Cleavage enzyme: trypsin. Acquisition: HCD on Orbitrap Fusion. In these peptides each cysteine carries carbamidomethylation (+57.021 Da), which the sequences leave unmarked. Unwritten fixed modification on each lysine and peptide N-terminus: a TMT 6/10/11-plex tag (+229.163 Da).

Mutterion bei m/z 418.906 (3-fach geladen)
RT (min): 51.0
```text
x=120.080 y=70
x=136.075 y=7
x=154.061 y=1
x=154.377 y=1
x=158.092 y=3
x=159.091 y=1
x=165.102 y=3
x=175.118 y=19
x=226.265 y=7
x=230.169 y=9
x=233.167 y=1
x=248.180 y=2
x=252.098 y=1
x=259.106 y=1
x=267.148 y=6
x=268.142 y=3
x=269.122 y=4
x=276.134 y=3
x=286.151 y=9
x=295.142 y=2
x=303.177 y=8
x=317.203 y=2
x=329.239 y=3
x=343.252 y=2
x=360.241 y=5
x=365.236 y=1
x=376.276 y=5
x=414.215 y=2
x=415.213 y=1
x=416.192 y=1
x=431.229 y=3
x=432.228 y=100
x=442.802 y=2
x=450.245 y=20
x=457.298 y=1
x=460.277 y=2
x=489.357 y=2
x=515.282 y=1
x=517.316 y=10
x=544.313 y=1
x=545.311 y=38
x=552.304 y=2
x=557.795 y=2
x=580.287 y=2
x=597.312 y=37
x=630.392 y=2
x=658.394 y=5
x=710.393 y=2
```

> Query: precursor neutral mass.
1253.696 Da, the result of (m/z minus 1.00728) times 3.

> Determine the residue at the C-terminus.
R, that is, arginine.

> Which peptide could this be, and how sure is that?
SDIIFFQR
Assignment confidence: high

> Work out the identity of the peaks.
m/z 120.080: imm F
m/z 158.092: y1-NH3
m/z 175.118: y1
m/z 230.169: cleaved tag
m/z 267.148: internal FF-CO
m/z 276.134: internal FQ
m/z 286.151: y2-NH3
m/z 295.142: internal FF
m/z 303.177: y2
m/z 317.203: b1
m/z 414.215: b2-H2O
m/z 432.228: b2
m/z 450.245: y3
m/z 517.316: a3
m/z 545.311: b3
m/z 580.287: y4-NH3
m/z 597.312: y4
m/z 658.394: b4
m/z 710.393: y5

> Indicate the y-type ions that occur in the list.
y1, y2, y3, y4 and y5.

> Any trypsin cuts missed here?
No.

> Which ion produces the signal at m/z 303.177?
m/z 303.177 = y2; the last 2 residues (QR), charge 1+.

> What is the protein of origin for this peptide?
Interleukin-18 (IL18, Q14116), residues 133 to 140.